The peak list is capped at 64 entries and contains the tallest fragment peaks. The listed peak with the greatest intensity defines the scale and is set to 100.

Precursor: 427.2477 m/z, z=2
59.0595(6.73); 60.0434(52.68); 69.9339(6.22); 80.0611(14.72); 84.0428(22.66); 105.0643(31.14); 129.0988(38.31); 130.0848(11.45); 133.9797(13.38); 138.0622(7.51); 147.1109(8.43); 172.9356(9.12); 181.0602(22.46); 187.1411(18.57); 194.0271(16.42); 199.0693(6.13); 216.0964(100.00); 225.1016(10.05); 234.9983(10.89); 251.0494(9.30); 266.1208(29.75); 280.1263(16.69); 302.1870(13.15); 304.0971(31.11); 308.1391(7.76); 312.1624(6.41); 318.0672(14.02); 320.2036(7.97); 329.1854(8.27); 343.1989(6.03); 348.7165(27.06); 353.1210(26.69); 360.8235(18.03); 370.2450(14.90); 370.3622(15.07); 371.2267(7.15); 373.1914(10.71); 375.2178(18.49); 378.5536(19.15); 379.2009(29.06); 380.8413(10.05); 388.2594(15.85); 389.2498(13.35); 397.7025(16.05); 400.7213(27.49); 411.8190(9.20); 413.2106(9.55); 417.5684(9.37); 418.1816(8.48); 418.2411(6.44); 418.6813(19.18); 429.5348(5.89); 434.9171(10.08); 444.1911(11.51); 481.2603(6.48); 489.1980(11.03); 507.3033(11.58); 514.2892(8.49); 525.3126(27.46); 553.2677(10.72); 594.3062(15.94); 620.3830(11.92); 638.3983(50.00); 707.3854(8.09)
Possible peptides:
#1 SQIHQLK	0.98
PTMs: none
Elemental formula: C37H64N12O11
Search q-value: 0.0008
Stretches of unproven order: S1-Q2
Interpreted peaks:
- 60.04: a1
- 130.08: y1-17
- 147.11: y1
- 199.07: b2-17
- 216.10: b2
- 329.19: b3
- 370.25: y3-18
- 371.23: y3-17
- 375.22: y6-17^2
- 388.26: y3
- 418.24: precursor-18^2
- 507.30: y4-18
- 525.31: y4
- 594.31: b5
- 638.40: y5
- 707.39: b6

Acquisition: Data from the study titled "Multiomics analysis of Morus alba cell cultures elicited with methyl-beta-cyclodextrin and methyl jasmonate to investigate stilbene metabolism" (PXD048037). This one is from Morus alba. Recorded for this sample: material: suspension culture cells; extract: total protein, phenol extraction, tryptic digest; time: 24 h. The protease here was trypsin. The spectra come from 6550 iFunnel Q-TOF LC/MS, and fragmentation was by CID.